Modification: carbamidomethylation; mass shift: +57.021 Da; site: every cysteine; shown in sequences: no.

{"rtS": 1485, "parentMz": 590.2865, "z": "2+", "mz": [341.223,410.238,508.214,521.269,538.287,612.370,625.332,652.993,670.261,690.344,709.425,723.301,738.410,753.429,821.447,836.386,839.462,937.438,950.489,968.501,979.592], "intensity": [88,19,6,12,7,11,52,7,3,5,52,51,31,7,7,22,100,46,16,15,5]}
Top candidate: LETLSQS[Phospho]PPK
Confidence: 0.99
Molecular formula: C48H83N12O20P; Protein: Poly(rC)-binding protein 2 (PCBP2, Q15366); Measured neutral mass: 1178.558 Da
Annotation: 839.46 y8-H3PO4+; 341.22 y3+; 625.33 y6-H3PO4+; 723.30 y6+; 937.44 y8+; 738.41 y7-H3PO4+; 836.39 y7+; 410.24 y4-H3PO4+; 968.50 y9-H3PO4+; 538.29 y5-H3PO4+; 508.21 y4+

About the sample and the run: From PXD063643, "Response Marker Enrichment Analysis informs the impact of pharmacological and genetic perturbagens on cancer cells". The sample material stems from Homo sapiens. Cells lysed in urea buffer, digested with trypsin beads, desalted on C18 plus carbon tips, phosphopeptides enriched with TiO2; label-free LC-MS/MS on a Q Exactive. Sample details: strain: P31/FUJ; material: acute myeloid leukaemia cell line cells; health: acute myeloid leukaemia; extract: phosphopeptide enrichment (TiO2). Protease used: trypsin. Mass spectrometer: Q Exactive.